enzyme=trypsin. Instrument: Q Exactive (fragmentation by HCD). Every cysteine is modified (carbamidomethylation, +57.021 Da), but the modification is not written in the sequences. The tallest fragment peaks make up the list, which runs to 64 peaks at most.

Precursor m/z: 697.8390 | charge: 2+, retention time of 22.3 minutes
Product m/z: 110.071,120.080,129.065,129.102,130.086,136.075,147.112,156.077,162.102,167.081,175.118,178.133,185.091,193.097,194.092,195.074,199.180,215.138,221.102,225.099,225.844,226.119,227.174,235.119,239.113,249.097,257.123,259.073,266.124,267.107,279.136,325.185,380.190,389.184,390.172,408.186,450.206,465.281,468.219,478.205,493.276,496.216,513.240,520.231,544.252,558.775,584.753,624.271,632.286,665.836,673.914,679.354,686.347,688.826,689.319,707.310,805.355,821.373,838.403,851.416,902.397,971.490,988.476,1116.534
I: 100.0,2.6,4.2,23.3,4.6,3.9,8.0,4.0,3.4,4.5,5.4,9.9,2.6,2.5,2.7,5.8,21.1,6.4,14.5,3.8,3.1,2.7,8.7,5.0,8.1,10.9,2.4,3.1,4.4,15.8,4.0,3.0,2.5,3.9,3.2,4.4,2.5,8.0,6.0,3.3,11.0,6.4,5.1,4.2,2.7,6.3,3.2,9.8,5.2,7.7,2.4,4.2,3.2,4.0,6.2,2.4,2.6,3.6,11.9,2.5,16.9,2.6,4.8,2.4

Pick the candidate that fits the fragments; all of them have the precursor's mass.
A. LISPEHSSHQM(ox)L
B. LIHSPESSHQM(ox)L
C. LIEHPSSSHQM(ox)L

C. Count the b and y ions that match: 9 for A, 9 for B and 13 for C.

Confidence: high, 99%
Marked peaks: 279.14: y2, 544.25: y4, 805.36: y7, 902.40: y8, 520.23: y9++, 584.75: y10++, 227.17: b2, 493.28: b4, 851.42: b8, 988.48: b9, 1116.53: b10, 558.78: b10++, 632.29: b11++, 215.14: y2-CH4SO, 389.18: y3-H2O, 390.17: y3-NH3, 838.40: y8-CH4SO, 199.18: a2, 465.28: a4, 665.84: precursor-CH4SO++, 688.83: precursor-H2O++, 689.32: precursor-NH3++, 167.08: int(PS-H2O), 185.09: int(PS), 225.10: int(SH), 235.12: int(HP), 239.11: int(EH-CO), 249.10: int(EH-H2O), 266.12: int(HQ), 267.11: int(EH), 380.19: int(IEH), 624.27: int(PSSSHQ), 110.07: imm(H)